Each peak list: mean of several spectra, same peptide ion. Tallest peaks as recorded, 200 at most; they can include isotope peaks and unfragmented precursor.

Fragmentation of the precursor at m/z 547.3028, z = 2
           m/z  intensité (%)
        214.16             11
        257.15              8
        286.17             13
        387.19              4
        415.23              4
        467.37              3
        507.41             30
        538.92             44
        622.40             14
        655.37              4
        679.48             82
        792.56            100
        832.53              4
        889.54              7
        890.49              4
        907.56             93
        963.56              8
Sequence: WDLGDIL[+6.0201]GAK
Probability correct: 0.99
Alternatives: none in contention
Modifications: a heavy SILAC label on L7
Elemental formula: C44[13C]6H78N12O15
Matched intensity: 79%
Source protein: Lysine--tRNA ligase (lysS, P0A8N3)
Residues: 116-125
Protein's organism: Escherichia coli
Order not fixed by the main ion series: I6-K10
Explained peaks: [(507.41, "y5"), (622.40, "y6"), (679.48, "y7"), (792.56, "y8"), (907.56, "y9"), (415.23, "b3"), (257.15, "y3-H2O"), (889.54, "y9-H2O"), (387.19, "a3")]

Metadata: Origin (species): Escherichia coli. Fragmentation was done with HCD. Expect fragment mass errors of up to 0.5 m/z.